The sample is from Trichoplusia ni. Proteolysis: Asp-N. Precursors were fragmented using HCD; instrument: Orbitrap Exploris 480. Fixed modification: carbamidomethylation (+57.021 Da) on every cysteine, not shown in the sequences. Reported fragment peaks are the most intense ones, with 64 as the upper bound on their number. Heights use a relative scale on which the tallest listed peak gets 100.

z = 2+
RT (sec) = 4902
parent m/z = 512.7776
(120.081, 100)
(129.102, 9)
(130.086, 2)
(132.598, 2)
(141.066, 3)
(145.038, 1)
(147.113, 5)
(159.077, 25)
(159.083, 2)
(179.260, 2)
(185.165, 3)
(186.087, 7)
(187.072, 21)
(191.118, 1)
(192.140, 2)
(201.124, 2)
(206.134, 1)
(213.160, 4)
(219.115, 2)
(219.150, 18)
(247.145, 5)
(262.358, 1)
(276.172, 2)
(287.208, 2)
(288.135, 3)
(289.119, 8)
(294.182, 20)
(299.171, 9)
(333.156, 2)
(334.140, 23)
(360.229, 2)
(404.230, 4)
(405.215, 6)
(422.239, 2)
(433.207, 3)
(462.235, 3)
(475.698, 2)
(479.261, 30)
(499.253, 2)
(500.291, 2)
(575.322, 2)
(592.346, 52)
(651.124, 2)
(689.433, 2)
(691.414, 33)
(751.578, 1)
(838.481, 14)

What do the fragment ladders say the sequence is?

The neutral mass is 1023.541 Da for the 2+ precursor at m/z 512.7776.

Reading from the C-terminal end, the y series starts at water plus a proton (19.018):
y1 147.113: +128.095 = K
y2 294.182: +147.069 = F
y3 422.239: +128.057 = Q
y4 479.261: +57.022 = G
y5 592.346: +113.085 = L/I
y6 691.414: +99.068 = V
y7 838.481: +147.067 = F
Gap from the last y ion to MH+: 186.07 = possibly W, or A + D, or E + G

b series, read from the N-terminus, starting from a proton (1.007):
b ion 187.072: +186.065 = possibly W, or A + D, or E + G
b ion 334.140: +147.068 = F
b ion 433.207: +99.067 = V

Together the steps give <gap 186.065>FVLGQFK, with each open stretch written as its mass. Read L as L or I.

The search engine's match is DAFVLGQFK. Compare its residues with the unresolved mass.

- DA: calculated 186.064, observed 186.065
Whole peptide: calculated 1023.539 Da, measured 1023.541.

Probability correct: 99%
Fragment matches: 147.113 y1 | 294.182 y2 | 422.239 y3 | 479.261 y4 | 592.346 y5 | 691.414 y6 | 838.481 y7 | 187.072 b2 | 334.140 b3 | 433.207 b4 | 129.102 y1-H2O | 130.086 y1-NH3 | 276.172 y2-H2O | 404.230 y3-H2O | 405.215 y3-NH3 | 462.235 y4-NH3 | 575.322 y5-NH3 | 159.077 a2 | 185.165 internal-VL-CO | 186.087 internal-GQ | 191.118 internal-AF-CO | 213.160 internal-VL | 219.115 internal-AF | 219.150 internal-FV-CO | 247.145 internal-FV | 299.171 internal-LGQ | 333.156 internal-GQF | 360.229 internal-FVL | 120.081 immonium F